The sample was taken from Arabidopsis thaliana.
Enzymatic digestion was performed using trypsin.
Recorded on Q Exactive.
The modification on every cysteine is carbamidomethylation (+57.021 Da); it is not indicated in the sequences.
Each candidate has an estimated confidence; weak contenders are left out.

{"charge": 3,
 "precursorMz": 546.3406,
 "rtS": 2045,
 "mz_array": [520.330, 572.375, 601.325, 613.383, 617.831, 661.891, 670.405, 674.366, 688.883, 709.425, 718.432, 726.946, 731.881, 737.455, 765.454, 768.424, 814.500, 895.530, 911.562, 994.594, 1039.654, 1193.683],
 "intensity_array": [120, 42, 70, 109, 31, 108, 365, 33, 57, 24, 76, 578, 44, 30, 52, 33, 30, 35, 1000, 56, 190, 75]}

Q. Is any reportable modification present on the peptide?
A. None to report.

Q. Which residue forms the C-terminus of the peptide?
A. Lysine (K)

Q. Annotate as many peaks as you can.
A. 572.375 -> y5, 814.500 -> y7, 911.562 -> y8, 1039.654 -> y9, 520.330 -> y9 2+, 613.383 -> y11 2+, 670.405 -> y12 2+, 726.946 -> y13 2+, 661.891 -> y12-NH3 2+, 718.432 -> y13-NH3 2+, 709.425 -> b7-NH3

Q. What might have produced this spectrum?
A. AILNSVKPELLQALK
Conf.: high

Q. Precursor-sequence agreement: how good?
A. The calculated m/z is 546.3381, so the error is +4.7 ppm.

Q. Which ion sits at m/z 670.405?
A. m/z 670.405 corresponds to y12 2+, i.e. the last 12 residues (NSVKPELLQALK), charge 2+.

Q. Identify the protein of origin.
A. ATP synthase subunit alpha, mitochondrial (ATPA, P92549), residues 470 to 484.

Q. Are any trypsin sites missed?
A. Count: 0.